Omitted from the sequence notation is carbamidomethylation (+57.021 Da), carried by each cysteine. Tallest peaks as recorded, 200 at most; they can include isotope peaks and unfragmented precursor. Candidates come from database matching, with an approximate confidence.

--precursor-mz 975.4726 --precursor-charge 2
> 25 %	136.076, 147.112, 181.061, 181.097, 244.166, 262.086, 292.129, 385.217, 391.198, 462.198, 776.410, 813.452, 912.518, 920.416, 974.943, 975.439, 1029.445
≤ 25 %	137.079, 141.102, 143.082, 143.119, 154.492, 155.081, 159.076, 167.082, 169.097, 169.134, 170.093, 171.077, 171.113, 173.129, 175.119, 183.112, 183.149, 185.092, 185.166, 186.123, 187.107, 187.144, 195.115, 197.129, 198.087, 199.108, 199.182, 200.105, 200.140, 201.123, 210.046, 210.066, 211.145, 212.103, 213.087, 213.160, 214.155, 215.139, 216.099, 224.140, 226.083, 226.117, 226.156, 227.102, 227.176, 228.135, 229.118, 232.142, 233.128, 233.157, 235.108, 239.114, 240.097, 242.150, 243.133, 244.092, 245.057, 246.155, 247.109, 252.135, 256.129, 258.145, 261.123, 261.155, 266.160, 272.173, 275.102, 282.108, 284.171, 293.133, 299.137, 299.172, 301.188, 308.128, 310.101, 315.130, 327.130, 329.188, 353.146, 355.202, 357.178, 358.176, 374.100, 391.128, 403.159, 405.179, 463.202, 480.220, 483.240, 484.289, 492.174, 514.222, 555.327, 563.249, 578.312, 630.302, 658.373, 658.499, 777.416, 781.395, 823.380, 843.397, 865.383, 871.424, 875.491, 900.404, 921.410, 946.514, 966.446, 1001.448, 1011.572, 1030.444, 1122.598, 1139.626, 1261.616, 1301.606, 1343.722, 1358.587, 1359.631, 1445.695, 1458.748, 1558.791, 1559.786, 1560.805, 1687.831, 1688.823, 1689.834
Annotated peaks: 147.112 [y1 +K], 284.171 [y2 +H], 385.217 [y3 +T], 484.289 [y4 +V], 813.452 [y7 +TEV], 912.518 [y8 +V], 1011.572 [y9 +V], 1139.626 [y10 +Q], 1343.722 [y12 +GF], 1458.748 [y13 +D], 1559.786 [y14 +T], 1688.823 [y15 +E], 262.086 [b2 +NM(+15.99)], 391.128 [b3 +E], 492.174 [b4 +T], 266.160 [y2-18], 1122.598 [y10-17], 198.087 [b2-64], 245.057 [b2-17], 327.130 [b3-64], 374.100 [b3-17], 966.446 [prec-18^2], 1689.834 [y15 iso1]
Putative peptide: NM(+15.99)ETDGFQVVTEVVTHK
P(correct): 0.99
Modifications: oxidation on M2 | Elemental formula: C83H132N22O30S | Monoisotopic mass: 1948.9200 Da | Error: +5.4 ppm | Share of listed intensity explained: 21% | Protein match: Phosphoenolpyruvate carboxykinase [GTP] (pck-1, O44906) | Residues: 10-26
Further peaks fit a co-eluting peptide: YQVIGDNNVAVPTHFFK, 2+, precursor 975.00. Ions: 292.129 [b2], 391.198 [b3], 776.410 [y6], 946.514 [y8], 1558.791 [y14]

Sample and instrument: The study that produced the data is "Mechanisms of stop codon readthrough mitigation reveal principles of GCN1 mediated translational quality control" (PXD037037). Species listed for the study: Caenorhabditis elegans and Homo sapiens. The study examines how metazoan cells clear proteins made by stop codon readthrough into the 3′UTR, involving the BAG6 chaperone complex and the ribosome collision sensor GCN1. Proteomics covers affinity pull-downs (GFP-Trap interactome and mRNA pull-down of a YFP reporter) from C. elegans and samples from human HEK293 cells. The protease here was trypsin. Spectra were acquired by HCD fragmentation; the instrument was Q Exactive HF.